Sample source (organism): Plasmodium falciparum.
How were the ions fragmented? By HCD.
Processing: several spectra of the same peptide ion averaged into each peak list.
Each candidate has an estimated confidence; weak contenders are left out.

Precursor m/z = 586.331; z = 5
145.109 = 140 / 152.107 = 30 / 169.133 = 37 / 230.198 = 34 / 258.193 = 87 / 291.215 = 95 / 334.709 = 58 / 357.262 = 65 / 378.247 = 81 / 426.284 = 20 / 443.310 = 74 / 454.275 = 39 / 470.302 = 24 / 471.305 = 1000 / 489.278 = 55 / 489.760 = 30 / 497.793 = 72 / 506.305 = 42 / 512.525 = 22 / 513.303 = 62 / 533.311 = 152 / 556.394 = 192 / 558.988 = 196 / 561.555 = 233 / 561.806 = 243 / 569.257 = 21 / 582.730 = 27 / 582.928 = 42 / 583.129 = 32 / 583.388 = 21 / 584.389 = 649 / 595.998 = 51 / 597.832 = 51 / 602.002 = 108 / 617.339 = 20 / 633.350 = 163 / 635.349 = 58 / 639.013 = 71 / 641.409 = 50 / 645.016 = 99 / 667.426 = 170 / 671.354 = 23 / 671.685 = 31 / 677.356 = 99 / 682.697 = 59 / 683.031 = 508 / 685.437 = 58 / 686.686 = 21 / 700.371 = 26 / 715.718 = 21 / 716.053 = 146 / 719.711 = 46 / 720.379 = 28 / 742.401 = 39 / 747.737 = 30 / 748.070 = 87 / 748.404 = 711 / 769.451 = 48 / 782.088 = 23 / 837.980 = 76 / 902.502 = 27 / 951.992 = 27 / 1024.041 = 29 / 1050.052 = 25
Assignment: [iTRAQ4plex]-IVNITPVNEEHK[iTRAQ4plex]AEASK[iTRAQ4plex]EQSK[iTRAQ4plex] - confident, 99%
PTMs: an iTRAQ 4-plex tag on the N-terminus, an iTRAQ 4-plex tag on K12, an iTRAQ 4-plex tag on K17 and an iTRAQ 4-plex tag on K21 | Monoisotopic mass: 2926.6211 Da | Bonds covered: 20 of 20 | Order not fixed by the main ion series: none
Fragment matches: 145.109 -> cleaved tag; 230.198 -> a1; 258.193 -> b1; 291.215 -> y1; 357.262 -> b2; 378.247 -> y2; 443.310 -> a3; 454.275 -> y5(2+); 471.305 -> b3; 489.278 -> y3-NH3; 497.793 -> y6(2+); 506.305 -> y3; 513.303 -> y10(3+); 533.311 -> y7(2+); 556.394 -> a4; 558.988 -> y11(3+); 569.257 -> int PVNEE; 582.730 -> precursor-H2O(5+); 582.928 -> precursor-NH3(5+); 583.129 -> precursor-NH3(5+) isotope; 584.389 -> b4; 597.832 -> y8(2+); 602.002 -> y12(3+); 617.339 -> y4-H2O; 633.350 -> y9(2+); 635.349 -> y4; 645.016 -> y13(3+); 667.426 -> b5-H2O; 683.031 -> y14(3+); 685.437 -> b5; 716.053 -> y15(3+); 748.404 -> y16(3+); 769.451 -> y10(2+); 782.088 -> y17(3+); 837.980 -> y11(2+); 902.502 -> y12(2+); 1024.041 -> y14(2+)